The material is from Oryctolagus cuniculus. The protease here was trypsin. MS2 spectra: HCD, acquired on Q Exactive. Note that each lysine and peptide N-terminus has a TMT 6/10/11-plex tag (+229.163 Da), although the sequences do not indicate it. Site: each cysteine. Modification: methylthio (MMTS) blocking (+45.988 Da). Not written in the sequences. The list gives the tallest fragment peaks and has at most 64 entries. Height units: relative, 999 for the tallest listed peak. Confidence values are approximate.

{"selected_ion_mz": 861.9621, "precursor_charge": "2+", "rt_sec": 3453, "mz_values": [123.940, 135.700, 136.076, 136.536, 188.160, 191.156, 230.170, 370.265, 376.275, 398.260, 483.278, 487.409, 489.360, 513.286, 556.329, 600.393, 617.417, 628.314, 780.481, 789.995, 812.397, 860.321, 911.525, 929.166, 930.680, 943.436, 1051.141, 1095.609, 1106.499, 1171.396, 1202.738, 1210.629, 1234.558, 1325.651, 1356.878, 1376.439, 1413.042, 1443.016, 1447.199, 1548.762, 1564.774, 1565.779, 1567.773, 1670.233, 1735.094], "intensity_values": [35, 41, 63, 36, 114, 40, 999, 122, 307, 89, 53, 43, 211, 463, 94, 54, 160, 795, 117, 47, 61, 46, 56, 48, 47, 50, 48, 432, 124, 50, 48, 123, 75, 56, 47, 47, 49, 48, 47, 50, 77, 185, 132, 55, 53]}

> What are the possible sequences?
PADDPSMYQLK
Probability: 0.99

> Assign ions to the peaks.
230.170 is tag ion, 628.314 is b4, 513.286 is b3, 1095.609 is y7, 376.275 is y1, 489.360 is y2, 617.417 is y3, 1106.499 is b8, 1210.629 is y8, 370.265 is a2, 780.481 is y4, 398.260 is b2, 1234.558 is b9, 136.076 is imm Y, 812.397 is b6, 911.525 is y5, 1325.651 is y9, 600.393 is y3-NH3, 943.436 is b7

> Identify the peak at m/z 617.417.
m/z 617.417 is labelled y3, which refers to the last 3 residues (QLK), charge 1+.

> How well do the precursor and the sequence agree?
Error +1.9 ppm vs. calculated m/z 861.9605.

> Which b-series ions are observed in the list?
b2, b3, b4, b6, b7, b8 and b9.

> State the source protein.
Talin 2 (TLN2, G1T4P7), residues 2100 to 2110.